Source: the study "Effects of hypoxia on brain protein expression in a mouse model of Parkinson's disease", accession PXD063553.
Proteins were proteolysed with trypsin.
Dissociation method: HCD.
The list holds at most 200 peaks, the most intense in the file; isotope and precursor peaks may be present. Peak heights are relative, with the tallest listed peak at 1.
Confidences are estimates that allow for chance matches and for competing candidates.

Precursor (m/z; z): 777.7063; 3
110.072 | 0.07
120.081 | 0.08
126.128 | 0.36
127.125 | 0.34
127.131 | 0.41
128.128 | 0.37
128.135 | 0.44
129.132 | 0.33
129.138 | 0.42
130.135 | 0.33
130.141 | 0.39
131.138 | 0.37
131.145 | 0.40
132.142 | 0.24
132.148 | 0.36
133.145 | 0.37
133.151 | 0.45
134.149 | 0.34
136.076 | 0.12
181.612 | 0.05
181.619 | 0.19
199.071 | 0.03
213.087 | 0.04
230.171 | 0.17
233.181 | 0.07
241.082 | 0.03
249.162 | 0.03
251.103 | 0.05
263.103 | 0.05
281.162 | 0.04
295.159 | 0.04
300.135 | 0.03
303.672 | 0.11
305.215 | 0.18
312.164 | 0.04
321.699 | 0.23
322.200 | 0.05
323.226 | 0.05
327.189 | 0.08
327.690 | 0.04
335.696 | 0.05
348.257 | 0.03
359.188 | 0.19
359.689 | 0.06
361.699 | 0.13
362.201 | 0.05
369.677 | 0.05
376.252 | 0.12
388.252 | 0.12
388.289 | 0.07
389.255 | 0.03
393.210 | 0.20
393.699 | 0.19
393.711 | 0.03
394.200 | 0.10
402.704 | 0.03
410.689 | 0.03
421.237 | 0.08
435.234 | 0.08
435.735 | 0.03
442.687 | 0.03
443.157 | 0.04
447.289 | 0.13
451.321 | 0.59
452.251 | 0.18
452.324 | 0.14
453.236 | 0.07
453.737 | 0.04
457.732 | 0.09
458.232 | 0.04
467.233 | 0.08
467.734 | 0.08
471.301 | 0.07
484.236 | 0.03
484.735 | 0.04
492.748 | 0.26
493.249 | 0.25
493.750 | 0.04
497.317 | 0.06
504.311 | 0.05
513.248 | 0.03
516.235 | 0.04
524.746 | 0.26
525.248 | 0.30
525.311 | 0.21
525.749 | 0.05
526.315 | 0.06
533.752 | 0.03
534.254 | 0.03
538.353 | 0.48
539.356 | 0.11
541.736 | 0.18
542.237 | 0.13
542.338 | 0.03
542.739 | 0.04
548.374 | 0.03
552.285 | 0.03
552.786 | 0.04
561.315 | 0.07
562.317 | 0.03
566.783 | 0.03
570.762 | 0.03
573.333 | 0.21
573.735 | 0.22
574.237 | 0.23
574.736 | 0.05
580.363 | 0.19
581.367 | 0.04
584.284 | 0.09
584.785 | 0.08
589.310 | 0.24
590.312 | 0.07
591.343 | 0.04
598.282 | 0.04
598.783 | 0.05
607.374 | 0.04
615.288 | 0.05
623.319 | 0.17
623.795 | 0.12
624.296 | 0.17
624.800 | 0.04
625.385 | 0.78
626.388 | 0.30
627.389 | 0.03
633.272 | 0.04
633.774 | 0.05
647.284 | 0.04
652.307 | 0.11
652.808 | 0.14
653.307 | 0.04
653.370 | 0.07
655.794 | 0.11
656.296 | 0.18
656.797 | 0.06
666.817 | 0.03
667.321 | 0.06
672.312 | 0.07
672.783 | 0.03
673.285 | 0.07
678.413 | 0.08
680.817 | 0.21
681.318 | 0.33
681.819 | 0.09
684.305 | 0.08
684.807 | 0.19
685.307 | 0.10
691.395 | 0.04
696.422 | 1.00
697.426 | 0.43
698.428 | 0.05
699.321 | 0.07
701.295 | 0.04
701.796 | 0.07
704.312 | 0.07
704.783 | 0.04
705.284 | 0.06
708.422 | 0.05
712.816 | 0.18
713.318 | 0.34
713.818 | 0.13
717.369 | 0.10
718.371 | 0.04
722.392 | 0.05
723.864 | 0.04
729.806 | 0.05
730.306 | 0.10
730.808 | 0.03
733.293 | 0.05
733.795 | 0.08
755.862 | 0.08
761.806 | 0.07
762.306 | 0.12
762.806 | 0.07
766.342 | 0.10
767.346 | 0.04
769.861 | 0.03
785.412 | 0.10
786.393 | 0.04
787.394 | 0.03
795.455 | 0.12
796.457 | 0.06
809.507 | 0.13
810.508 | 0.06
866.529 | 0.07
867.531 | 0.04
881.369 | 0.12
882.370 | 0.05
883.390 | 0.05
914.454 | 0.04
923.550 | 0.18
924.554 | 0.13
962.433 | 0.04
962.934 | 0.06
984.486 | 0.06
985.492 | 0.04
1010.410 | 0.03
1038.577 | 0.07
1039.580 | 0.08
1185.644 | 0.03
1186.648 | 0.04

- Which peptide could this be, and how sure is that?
  [+304.2071]-M[+15.9949]HQS[+79.9663]FDFDGGIASSK[+304.2071]
Reliability: secure, 99%

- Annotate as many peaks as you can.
  - y4, 696.422
- y3, 625.385
- y1, 451.321
- y2, 538.353
- tag reporter, 133.151
- tag reporter, 128.135
- y4 13C, 697.426
- tag reporter, 129.138
- tag reporter, 127.131
- tag reporter, 131.145
- tag reporter, 130.141
- tag reporter, 133.145
- tag reporter, 128.128
- tag reporter, 131.138
- tag reporter, 126.128
- tag reporter, 132.148
- tag reporter, 134.149
- tag reporter, 127.125
- tag reporter, 130.135
- tag reporter, 129.132
- y3 13C, 626.388
- b6-H3PO4^2 13C, 525.248
- b6-H3PO4^2, 524.746
- b2, 589.310
- tag reporter, 132.142
- b6^2 13C, 574.237
- b6^2, 573.735
- b2-CH4SO, 525.311
- b4-H3PO4^2, 393.699
- b3^2, 359.188
- b10-H3PO4^2, 712.816
- tag ion, 305.215
- b1, 452.251
- y7, 923.550
- y1 13C, 452.324
- y7 13C, 924.554
- y5, 809.507
- b10^2 13C, 762.306
- b8-H3PO4^2, 655.794
- y2 13C, 539.356
- b3, 717.369
- b4-H3PO4^2 13C, 394.200
- immonium F, 120.081
- b9^2 13C, 733.795
- y8 13C, 1039.580
- b9-H3PO4^2, 684.305
- b5-H3PO4^2 13C, 467.734
- y4-H2O, 678.413
- b5-H3PO4^2, 467.233
- y6, 866.529
- b2 13C, 590.312
- y8, 1038.577
- b3-CH4SO, 653.370
- b10^2 13C2, 762.806
- b10^2, 761.806
- a2, 561.315
- immonium H, 110.072
- y5 13C, 810.508
- b3^2 13C, 359.689
- b2-CH4SO 13C, 526.315
- b7-H3PO4^2 13C, 598.783
- b9^2, 733.293
- b6^2 13C2, 574.736
- b6-H3PO4^2 13C2, 525.749
- y4 13C2, 698.428
- int. FD, 263.103
- b2^2, 295.159
- b7-H3PO4^2, 598.282
- b4-H3PO4, 786.393
- y6 13C, 867.531
- b3 13C, 718.371
- y9 13C, 1186.648
- y3-H2O, 607.374
- b8^2, 704.783
- a2 13C, 562.317
- y3 13C2, 627.389
- b4-H3PO4 13C, 787.394
- y9, 1185.644
- b4^2, 442.687

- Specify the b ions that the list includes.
  b1, b2, b3, b4, b6, b8, b9 and b10.

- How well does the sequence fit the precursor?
  Calculated m/z 777.7039 implies an error of +3.1 ppm.

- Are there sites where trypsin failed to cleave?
  No missed sites.